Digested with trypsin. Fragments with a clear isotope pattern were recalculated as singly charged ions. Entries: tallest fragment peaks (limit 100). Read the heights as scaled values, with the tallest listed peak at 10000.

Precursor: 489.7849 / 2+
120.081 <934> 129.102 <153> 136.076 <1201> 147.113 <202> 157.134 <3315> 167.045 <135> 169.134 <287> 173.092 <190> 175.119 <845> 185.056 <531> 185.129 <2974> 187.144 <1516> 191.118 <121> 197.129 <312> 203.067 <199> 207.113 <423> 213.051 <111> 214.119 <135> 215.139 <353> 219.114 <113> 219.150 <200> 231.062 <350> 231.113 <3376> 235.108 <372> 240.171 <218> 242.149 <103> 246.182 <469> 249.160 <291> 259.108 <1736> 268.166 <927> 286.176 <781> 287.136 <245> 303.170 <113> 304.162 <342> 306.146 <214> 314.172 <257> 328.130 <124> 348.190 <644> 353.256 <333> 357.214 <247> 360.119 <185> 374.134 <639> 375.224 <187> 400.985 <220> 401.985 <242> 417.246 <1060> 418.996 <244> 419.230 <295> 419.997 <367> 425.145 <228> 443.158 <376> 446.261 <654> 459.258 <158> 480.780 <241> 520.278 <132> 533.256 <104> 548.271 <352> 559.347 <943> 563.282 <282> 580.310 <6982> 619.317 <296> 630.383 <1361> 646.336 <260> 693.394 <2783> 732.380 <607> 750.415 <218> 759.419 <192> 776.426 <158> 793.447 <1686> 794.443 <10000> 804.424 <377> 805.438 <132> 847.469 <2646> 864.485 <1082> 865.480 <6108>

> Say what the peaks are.
imm Y = 136.076 | a2+ = 157.134 | int AT = 173.092 | y1+ = 175.119 | b2+ = 185.129 | int TI-CO = 187.144 | int TI-H2O = 197.129 | int TI = 215.139 | b3-H2O+ = 268.166 | b3+ = 286.176 | y2-NH3+ = 287.136 | y2+ = 304.162 | y3+ = 417.246 | p-H2O++ = 480.780 | y4-NH3+ = 563.282 | y4+ = 580.310 | y5+ = 693.394 | y6-H2O+ = 776.426 | y6+ = 794.443 | y7-H2O+ = 847.469 | y7+ = 865.480

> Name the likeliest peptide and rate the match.
IATIYLER
Conf.: 90%
Other candidates: IATLYLER, 5%

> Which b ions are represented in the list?
b2 and b3.